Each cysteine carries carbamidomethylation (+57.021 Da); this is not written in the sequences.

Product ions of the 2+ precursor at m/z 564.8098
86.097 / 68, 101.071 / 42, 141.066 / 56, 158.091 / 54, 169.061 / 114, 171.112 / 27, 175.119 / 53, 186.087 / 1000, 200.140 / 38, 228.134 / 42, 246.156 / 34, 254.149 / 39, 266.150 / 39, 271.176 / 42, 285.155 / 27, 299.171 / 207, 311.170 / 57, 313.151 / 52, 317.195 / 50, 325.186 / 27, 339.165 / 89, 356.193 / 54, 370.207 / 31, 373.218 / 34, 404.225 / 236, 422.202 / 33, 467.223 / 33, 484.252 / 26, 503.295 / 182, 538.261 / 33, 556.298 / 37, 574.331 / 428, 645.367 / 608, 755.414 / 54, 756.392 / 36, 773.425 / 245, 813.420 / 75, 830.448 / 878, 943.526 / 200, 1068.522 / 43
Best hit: ANLGQAAVSAAR
Chance of being right: 0.99
Error: +0.3 ppm; Intensity explained: 93%; Neutral mass: 1127.605 Da; Residues the ladder does not order: A1-N2
Assigned peaks:
  86.097 immonium L/I
  101.071 immonium Q
  158.091 a2
  169.061 b2-NH3
  171.112 LG internal
  175.119 y1
  186.087 b2
  200.140 NL-CO internal
  228.134 NL internal
  246.156 y2
  271.176 a3
  285.155 NLG internal
  299.171 b3
  317.195 y3
  339.165 b4-NH3
  356.193 b4
  370.207 LGQA internal
  404.225 y4
  467.223 b5-NH3
  484.252 b5
  503.295 y5
  538.261 b6-NH3
  556.298 prec-NH3++
  574.331 y6
  645.367 y7
  755.414 y8-H2O
  756.392 y8-NH3
  773.425 y8
  813.420 y9-NH3
  830.448 y9
  943.526 y10

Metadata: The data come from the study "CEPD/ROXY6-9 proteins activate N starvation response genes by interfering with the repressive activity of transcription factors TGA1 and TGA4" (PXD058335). The sample analysed here came from Arabidopsis thaliana. Experimental condition: strain: Col-0; material: root; treatment: biotin 150 µM, 1 h; extract: streptavidin pull-down of biotinylated proteins. Digestion: trypsin. The instrument in this experiment was Q Exactive HF. Note that fragments of known charge are reported as if singly charged.